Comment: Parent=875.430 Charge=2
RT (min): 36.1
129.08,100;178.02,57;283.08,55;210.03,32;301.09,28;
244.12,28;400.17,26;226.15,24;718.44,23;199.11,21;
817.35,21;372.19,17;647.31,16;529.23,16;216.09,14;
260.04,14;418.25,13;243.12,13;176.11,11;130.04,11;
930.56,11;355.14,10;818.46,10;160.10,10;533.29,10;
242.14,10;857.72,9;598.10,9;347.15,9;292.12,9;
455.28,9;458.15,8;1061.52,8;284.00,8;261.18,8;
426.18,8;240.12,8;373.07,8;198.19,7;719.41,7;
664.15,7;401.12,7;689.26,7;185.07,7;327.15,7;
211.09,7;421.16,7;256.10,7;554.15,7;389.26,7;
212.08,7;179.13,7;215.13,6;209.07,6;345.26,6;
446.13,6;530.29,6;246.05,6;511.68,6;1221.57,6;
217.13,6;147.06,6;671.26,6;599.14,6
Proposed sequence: [+57.0215]-VSGVEC[+57.0215]MIVANDATVK (leaning)
Neutral mass: 1748.845 Da
Labelled peaks:
147.06 y_1
246.05 y_2
347.15 y_3
418.25 y_4
533.29 y_5
647.31 y_6
718.44 y_7
817.35 y_8
930.56 y_9
1061.52 y_10
1221.57 y_11
244.12 b_2
301.09 b_3
400.17 b_4
529.23 b_5
689.26 b_6
226.15 b_2-H2O
283.08 b_3-H2O
671.26 b_6-H2O
129.08 a_1
216.09 a_2
372.19 a_4
530.29 b_5 iso1
719.41 y_7 iso1
818.46 y_8 iso1

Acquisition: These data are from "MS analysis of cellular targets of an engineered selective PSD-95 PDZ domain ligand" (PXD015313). Species sampled: Rattus norvegicus. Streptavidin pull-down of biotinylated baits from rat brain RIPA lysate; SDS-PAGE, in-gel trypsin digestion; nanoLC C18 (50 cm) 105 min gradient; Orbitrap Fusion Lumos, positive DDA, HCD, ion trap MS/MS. Sample conditions: strain: Sprague-Dawley; material: brain lysate pull-down; extract: streptavidin pull-down, in-gel tryptic digest. The protease here was trypsin. Peptides were fragmented with HCD and the spectra were recorded on Orbitrap Fusion Lumos. Fragment tolerance: 0.5 m/z.